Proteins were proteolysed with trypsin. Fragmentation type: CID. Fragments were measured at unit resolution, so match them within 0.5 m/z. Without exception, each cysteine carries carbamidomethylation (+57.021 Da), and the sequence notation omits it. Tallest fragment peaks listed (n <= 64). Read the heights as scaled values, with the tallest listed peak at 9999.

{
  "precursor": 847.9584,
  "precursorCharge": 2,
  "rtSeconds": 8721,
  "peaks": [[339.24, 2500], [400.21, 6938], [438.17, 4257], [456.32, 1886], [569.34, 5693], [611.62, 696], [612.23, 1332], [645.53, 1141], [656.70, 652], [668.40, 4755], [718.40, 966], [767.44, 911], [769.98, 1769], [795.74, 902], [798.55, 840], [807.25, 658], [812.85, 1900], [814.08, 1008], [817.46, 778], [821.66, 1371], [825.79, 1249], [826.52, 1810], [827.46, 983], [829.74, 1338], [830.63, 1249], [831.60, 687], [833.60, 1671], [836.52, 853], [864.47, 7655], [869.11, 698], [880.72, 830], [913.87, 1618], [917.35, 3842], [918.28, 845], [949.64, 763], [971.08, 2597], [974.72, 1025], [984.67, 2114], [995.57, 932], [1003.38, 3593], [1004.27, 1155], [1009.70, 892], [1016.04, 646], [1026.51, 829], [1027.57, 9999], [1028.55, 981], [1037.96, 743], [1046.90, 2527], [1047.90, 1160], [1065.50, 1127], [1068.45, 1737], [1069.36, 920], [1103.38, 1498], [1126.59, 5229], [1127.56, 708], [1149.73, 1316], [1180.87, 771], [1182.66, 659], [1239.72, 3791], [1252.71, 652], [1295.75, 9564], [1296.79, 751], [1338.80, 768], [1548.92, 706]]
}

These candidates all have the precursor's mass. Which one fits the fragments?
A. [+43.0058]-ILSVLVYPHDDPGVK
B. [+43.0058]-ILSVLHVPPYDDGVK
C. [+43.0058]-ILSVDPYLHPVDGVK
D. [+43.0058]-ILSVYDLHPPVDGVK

Candidate A, [+43.0058]-ILSVLVYPHDDPGVK. b and y ions matched in the spectrum: 16 for A, 7 for B, 9 for C and 6 for D.

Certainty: fairly confident, 90%
Annotated peaks: 339.24 is b3-H2O; 400.21 is y4; 456.32 is b4; 569.34 is b5; 668.40 is b6; 767.44 is y7; 769.98 is y14++; 864.47 is y8; 1027.57 is y9; 1028.55 is y9 isotope; 1065.50 is b9; 1126.59 is y10; 1127.56 is y10 isotope; 1239.72 is y11; 1295.75 is b11; 1296.79 is b11 isotope; 1338.80 is y12; 1548.92 is b14